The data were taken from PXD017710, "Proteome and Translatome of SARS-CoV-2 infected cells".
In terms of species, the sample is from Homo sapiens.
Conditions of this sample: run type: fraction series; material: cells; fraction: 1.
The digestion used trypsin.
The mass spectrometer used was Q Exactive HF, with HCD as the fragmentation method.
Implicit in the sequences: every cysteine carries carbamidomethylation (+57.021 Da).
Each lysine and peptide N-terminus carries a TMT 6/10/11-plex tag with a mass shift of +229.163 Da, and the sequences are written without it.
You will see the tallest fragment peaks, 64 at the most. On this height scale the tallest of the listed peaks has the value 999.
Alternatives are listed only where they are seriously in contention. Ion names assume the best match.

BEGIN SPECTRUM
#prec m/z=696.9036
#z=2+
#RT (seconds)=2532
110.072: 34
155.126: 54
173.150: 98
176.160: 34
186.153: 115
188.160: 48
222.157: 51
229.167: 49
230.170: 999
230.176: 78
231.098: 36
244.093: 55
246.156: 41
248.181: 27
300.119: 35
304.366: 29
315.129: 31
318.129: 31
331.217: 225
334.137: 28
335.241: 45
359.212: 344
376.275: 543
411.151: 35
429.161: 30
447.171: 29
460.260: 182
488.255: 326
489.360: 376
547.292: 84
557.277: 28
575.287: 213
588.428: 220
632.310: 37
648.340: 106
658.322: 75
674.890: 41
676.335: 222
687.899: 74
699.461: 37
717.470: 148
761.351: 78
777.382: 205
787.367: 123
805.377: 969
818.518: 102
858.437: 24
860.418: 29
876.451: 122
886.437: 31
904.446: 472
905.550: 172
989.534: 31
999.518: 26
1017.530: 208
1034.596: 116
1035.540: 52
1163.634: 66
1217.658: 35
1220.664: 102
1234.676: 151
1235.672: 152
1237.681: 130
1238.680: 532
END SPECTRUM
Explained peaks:
- y1 +K, 376.28
- y2 +L, 489.36
- y3 +V, 588.43
- y4 +E, 717.47
- y5 +T, 818.52
- y6 +S, 905.55
- y7 +E, 1034.60
- b1 +E, 359.21
- b2 +E, 488.26
- b3 +S, 575.29
- b4 +T, 676.34
- b5 +E, 805.38
- b6 +V, 904.45
- b7 +L, 1017.53
- y4-H2O, 699.46
- b3-H2O, 557.28
- b4-H2O, 658.32
- b5-H2O, 787.37
- b6-H2O, 886.44
- b7-H2O, 999.52
- a1, 331.22
- a2, 460.26
- a3, 547.29
- a4, 648.34
- a5, 777.38
- a6, 876.45
- a7, 989.53
- precursor-H2O²⁺, 687.90
- internal TE, 231.10
- internal EST-H2O, 300.12
- internal EST, 318.13
- internal ESTE, 447.17
- cleaved tag, 230.17
Peptide: EESTEVLK
Conf.: 0.99
Mods: only the fixed ones
Formula: C55[13C]8H107N11[15N]2O21
Calculated mass: 1391.7914 Da
Mass error: +0.9 ppm
Explained intensity: 75%
Cleavages seen: 7 of 7
Protein: Calpastatin (CAST, P20810)
Protein positions: 254-261
Observed mass: 1391.793 Da
Residues the ladder does not order: none